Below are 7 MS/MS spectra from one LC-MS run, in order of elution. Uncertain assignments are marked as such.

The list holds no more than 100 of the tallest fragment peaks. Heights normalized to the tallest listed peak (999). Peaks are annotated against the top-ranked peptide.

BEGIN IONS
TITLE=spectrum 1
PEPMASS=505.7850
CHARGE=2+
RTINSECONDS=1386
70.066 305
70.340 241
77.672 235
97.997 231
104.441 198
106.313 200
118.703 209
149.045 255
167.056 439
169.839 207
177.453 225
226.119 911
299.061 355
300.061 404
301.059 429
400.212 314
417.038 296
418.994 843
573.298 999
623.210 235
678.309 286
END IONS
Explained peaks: y5 573.30 | imm(P) 70.07
Rank 1: VIPQPAETR
Confidence: 0.60
Could also be: other (0.40)
Observed mass: 1009.555 Da

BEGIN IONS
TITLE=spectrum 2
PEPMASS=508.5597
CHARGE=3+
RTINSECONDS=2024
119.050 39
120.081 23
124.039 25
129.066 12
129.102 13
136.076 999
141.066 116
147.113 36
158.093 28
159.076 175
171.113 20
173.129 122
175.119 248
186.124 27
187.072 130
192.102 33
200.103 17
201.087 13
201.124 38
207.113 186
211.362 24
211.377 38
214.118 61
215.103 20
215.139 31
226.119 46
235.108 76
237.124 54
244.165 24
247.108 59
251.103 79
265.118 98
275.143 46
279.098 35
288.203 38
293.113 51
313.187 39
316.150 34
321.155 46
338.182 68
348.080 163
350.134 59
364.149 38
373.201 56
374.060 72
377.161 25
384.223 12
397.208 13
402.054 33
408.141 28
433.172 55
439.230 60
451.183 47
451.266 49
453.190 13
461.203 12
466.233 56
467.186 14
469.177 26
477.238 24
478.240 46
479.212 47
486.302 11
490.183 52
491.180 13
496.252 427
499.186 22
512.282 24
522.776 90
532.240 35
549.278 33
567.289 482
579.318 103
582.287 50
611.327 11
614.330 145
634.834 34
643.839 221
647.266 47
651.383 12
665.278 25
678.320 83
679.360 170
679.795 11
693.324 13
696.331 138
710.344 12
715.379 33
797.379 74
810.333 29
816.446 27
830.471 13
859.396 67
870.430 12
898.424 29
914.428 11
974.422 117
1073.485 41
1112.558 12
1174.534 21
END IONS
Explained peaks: y1 +R 175.12 | y2 +Y 338.18 | y3 +T 439.23 | y4 +G 496.25 | y5 +A 567.29 | y6 +E 696.33 | y7 +Y 859.40 | y8 +D 974.42 | y9 +V 1073.49 | y10 +T 1174.53 | b2 +GE 187.07 | b3 +Y 350.13 | b4 +T 451.18 | b6 +VD 665.28 | y1-NH3 158.09 | y2-NH3 321.16 | y4-H2O 478.24 | y5-H2O 549.28 | y5-H2O 2+ 275.14 | y6-H2O 678.32 | b4-H2O 433.17 | b5-H2O 532.24 | b6-H2O 647.27 | b7-H2O 810.33 | a2 159.08 | int. AG 129.07 | int. TV-CO 173.13 | int. EA 201.09 | int. TV 201.12 | int. VD 215.10 | int. YT-CO 237.12 | int. YT-H2O 247.11 | int. DY-CO 251.10 | int. YT 265.12 | int. DY 279.10 | int. EY 293.11 | int. TVD 316.15 | int. YEA 364.15 | int. DYE 408.14 | int. YTVD 479.21 | imm(Y) 136.08
Rank 1: GEYTVDYEAGTYR
Confidence: 0.99
Chemical formula: C67H94N16O25; Error: -0.2 ppm; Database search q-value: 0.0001; From protein: Ssr0693 protein (ssr0693, P74793); Observed mass: 1522.657 Da; Residues the ladder does not order: G1-E2
Looks chimeric with: VNVAQLTSQGQSYK (3+), giving y1 147.11 | b2 214.12 | b3 313.19 | b4 384.22 | y3 397.21 | b5 512.28 | y5 582.29 | y6 710.34 | y7 797.38 | y8 898.42

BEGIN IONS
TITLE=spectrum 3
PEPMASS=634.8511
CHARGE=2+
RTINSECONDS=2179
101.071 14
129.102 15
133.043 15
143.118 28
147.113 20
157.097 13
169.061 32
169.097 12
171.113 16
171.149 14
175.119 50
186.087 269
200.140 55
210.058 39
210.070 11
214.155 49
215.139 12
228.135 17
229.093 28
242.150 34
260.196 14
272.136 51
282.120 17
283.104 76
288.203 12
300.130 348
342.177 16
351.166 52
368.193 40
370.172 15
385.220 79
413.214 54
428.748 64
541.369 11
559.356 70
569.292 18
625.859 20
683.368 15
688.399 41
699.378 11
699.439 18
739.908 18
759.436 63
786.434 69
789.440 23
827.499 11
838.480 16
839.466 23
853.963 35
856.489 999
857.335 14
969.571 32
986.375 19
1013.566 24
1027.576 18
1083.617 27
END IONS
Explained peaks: y1 +R 175.12 | y2 +I 288.20 | y5 +GTL 559.36 | y6 +E 688.40 | y7 +A 759.44 | y8 +P 856.49 | y8 2+ 428.75 | y9 +L 969.57 | y10 +N 1083.62 | b2 +AN 186.09 | b3 +N 300.13 | b4 +L 413.21 | y8-H2O 838.48 | y8-NH3 839.47 | b2-NH3 169.06 | b3-H2O 282.12 | b3-NH3 283.10 | a3 272.14 | a4 385.22 | int. PA 169.10 | int. NL-CO 200.14 | int. TL 215.14 | int. NL 228.14 | int. NN 229.09 | int. NNL 342.18 | int. PAEGTL 569.29
Rank 1: ANNLPAEGTLIR
Confidence: 0.99
Chemical formula: C54H93N17O18; Error: -0.6 ppm; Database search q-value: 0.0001; From protein: Slr2005 protein (slr2005, P73222); Observed mass: 1267.688 Da; Residues the ladder does not order: A1-N2, G8-L10
Looks chimeric with: VGVGEQSAPAILK (2+), giving y1 147.11 | b2 157.10 | y2 260.20 | y5 541.37 | y7 699.44 | y8 827.50 | y10 1013.57

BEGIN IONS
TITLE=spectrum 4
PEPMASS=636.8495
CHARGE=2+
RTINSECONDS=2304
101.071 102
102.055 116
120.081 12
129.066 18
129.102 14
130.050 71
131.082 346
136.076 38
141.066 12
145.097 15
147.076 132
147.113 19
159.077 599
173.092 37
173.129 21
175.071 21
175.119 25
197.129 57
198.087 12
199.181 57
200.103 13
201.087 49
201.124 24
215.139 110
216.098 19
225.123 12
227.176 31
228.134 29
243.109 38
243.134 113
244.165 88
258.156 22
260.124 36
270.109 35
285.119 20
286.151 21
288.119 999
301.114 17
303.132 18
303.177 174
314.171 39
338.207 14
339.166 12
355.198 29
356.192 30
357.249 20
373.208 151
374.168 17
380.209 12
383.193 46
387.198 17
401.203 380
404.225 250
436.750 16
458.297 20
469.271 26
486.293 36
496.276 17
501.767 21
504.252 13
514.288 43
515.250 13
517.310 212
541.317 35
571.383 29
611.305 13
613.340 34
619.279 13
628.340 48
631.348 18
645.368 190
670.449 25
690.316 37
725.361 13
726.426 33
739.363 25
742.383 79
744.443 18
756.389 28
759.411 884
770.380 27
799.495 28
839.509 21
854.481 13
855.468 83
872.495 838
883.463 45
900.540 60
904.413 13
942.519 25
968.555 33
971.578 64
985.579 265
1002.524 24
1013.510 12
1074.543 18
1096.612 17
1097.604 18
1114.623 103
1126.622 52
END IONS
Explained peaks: y1 +Q 147.08 | y2 +R 303.18 | y3 +T 404.23 | y4 +L 517.31 | y5 +Q 645.37 | y6 +N 759.41 | y6 2+ 380.21 | y7 +I 872.50 | y7 2+ 436.75 | y8 +I 985.58 | y9 +E 1114.62 | b2 +SA 159.08 | b3 +E 288.12 | b4 +I 401.20 | b5 +I 514.29 | b7 +NQ 756.39 | b10 +LTR 1126.62 | y1-H2O 129.07 | y1-NH3 130.05 | y2-NH3 286.15 | y3-NH3 387.20 | y6-NH3 742.38 | y7-H2O 854.48 | y7-NH3 855.47 | y8-NH3 968.56 | y9-H2O 1096.61 | y9-NH3 1097.60 | b2-H2O 141.07 | b3-H2O 270.11 | b4-H2O 383.19 | b5-H2O 496.28 | b6-NH3 611.31 | b7-NH3 739.36 | a2 131.08 | a3 260.12 | a4 373.21 | a5 486.29 | int. AE-CO 173.09 | int. LT-H2O 197.13 | int. II-CO 199.18 | int. AE 201.09 | int. LT 215.14 | int. EI-H2O 225.12 | int. II 227.18 | int. IN 228.13 | int. NQ 243.11 | int. EI 243.13 | int. TR 258.16 | int. AEI 314.17 | int. INQ 356.19 | imm(Q) 101.07 | imm(E) 102.06
Rank 1: SAEIINQLTRQ
Confidence: 0.99
Chemical formula: C53H93N17O19; Error: +0.9 ppm; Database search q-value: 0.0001; From protein: Sll1188 protein (sll1188, P72845); Observed mass: 1271.684 Da; Residues the ladder does not order: S1-A2
Looks chimeric with: SSQATEVLTLPK (2+), giving y1 147.11 | b2 175.07 | y2 244.17 | b3 303.13 | y3 357.25 | b4 374.17 | y4 458.30 | y5 571.38 | y6 670.45 | y7 799.50 | y8 900.54 | y9 971.58

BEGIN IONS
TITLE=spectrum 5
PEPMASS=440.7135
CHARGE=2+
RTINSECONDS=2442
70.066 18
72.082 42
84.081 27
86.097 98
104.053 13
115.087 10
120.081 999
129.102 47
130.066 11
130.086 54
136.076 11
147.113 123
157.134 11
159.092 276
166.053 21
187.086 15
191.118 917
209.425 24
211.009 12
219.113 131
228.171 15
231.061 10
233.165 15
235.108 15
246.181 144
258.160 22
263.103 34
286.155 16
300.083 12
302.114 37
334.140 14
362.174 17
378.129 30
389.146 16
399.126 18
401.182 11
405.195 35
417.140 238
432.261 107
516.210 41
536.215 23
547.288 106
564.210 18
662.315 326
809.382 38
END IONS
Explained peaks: y1 +K 147.11 | y2 +V 246.18 | y3 +W 432.26 | y4 +D 547.29 | y5 +D 662.32 | y6 +F 809.38 | y6 2+ 405.20 | b2 +AF 219.11 | b3 +D 334.14 | y1-H2O 129.10 | y1-NH3 130.09 | y2-H2O 228.17 | a2 191.12 | int. DD 231.06 | int. FD-CO 235.11 | int. WV-CO 258.16 | int. FD 263.10 | int. WV 286.16 | int. DW 302.11 | int. FDD 378.13 | int. DWV 401.18 | int. DDW 417.14 | int. DDWV 516.21 | int. FDDW 564.21 | imm(V) 72.08 | imm(K-NH3) 84.08 | imm(F) 120.08 | imm(W) 159.09
Rank 1: AFDDWVK
Confidence: 0.99
Chemical formula: C42H57N9O12; Error: -0.3 ppm; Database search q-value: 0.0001; From protein: Poly(3-hydroxyalkanoate) polymerase subunit PhaE (phaE, P73389); Observed mass: 879.412 Da; Residues the ladder does not order: none

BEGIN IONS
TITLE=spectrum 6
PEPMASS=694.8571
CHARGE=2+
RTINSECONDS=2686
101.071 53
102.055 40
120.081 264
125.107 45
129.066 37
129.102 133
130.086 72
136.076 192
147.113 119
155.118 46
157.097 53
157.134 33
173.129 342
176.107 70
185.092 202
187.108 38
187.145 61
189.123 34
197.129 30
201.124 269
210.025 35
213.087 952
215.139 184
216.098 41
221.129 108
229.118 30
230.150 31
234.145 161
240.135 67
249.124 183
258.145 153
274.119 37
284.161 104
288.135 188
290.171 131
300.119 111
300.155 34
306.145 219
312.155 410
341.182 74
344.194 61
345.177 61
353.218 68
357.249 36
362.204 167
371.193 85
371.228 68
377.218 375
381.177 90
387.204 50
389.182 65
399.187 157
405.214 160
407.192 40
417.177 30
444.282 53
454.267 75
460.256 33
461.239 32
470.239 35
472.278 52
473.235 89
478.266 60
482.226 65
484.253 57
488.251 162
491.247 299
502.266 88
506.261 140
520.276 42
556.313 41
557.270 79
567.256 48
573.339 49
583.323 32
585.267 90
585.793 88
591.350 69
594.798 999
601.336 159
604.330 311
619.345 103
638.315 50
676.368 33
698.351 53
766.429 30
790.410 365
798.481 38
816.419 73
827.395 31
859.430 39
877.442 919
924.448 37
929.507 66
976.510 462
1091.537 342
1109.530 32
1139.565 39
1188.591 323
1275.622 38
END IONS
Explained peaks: y1 +K 147.11 | y2 +S 234.15 | y3 +Q 362.20 | y4 +E 491.25 | y5 +I 604.33 | y6 +W 790.41 | y7 +S 877.44 | y8 +V 976.51 | y9 +D 1091.54 | y10 +P 1188.59 | y10 2+ 594.80 | y11 +S 1275.62 | y11 2+ 638.32 | b2 +LS 201.12 | y1-H2O 129.10 | y1-NH3 130.09 | y3-H2O 344.19 | y3-NH3 345.18 | y4-H2O 473.24 | y7-H2O 859.43 | y10-H2O 2+ 585.79 | a2 173.13 | int. SP-CO 157.10 | int. SP 185.09 | int. VS 187.11 | int. PD 213.09 | int. QS 216.10 | int. SW 274.12 | int. SPD 300.12 | int. PDV 312.16 | int. IEQ 371.19 | int. SWI 387.20 | int. SPDV 399.19 | int. WIEQ 557.27 | int. PDVSW 585.27 | int. PDVSWI 698.35 | imm(Q) 101.07 | imm(E) 102.06
Rank 1: LSPDVSWIEQSK
Confidence: 0.99
Chemical formula: C62H97N15O21; Error: +0.9 ppm; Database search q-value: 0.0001; From protein: Sll1938 protein (sll1938, P73083); Observed mass: 1387.700 Da; Residues the ladder does not order: none

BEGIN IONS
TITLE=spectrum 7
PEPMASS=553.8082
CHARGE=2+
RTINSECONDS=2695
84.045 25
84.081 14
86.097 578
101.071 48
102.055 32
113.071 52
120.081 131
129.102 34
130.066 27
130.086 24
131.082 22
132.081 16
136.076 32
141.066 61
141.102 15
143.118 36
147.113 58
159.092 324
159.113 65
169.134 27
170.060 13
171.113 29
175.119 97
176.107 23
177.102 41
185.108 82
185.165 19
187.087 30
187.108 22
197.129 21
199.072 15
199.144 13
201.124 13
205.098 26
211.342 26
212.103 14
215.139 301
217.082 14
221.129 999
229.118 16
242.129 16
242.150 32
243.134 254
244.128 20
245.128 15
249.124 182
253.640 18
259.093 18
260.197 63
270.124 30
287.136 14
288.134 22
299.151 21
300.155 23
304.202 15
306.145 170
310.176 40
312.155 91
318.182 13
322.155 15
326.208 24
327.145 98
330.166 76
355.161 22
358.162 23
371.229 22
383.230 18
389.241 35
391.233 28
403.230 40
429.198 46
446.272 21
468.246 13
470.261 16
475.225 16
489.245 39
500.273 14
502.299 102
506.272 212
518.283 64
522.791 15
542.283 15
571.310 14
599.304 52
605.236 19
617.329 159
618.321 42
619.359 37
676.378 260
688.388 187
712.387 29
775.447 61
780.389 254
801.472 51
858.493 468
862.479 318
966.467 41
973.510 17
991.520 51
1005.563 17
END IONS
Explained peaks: y1 +K 147.11 | y2 +I 260.20 | y3 +E 389.24 | y4 +E 518.28 | y6 +AV 688.39 | y7 +L 801.47 | y8 +G 858.49 | y9 +F 1005.56 | b2 +TF 249.12 | b3 +G 306.15 | y1-H2O 129.10 | y1-NH3 130.09 | y3-H2O 371.23 | y4-H2O 500.27 | b3-H2O 288.13 | a2 221.13 | int. GL-CO 143.12 | int. GL 171.11 | int. FG-CO 177.10 | int. VE-CO 201.12 | int. FG 205.10 | int. EI-CO 215.14 | int. VE 229.12 | int. GLA 242.15 | int. EI 243.13 | int. EE 259.09 | int. AVE 300.16 | int. FGL 318.18 | int. VEE 358.16 | int. AVEE 429.20 | imm(E-H2O) 84.05 | imm(K-NH3) 84.08 | imm(L/I) 86.10 | imm(E) 102.06 | imm(F) 120.08
Rank 1: TFGLAVEEIK
Confidence: 0.99
Chemical formula: C51H83N11O16; Error: -0.1 ppm; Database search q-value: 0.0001; From protein: Soluble hydrogenase 42 kD subunit (sll1559, P74281); Observed mass: 1105.602 Da; Residues the ladder does not order: A5-V6

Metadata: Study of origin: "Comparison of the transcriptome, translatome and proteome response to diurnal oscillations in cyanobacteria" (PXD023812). The analysed material came from Synechocystis sp. PCC 6803 substr. GT-I. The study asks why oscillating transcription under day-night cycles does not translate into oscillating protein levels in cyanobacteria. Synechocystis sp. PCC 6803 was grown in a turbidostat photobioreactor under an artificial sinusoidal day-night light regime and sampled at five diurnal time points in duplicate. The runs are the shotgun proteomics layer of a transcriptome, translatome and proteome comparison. The proteins underwent trypsin digestion. Which instrument and fragmentation? Q Exactive HF and HCD.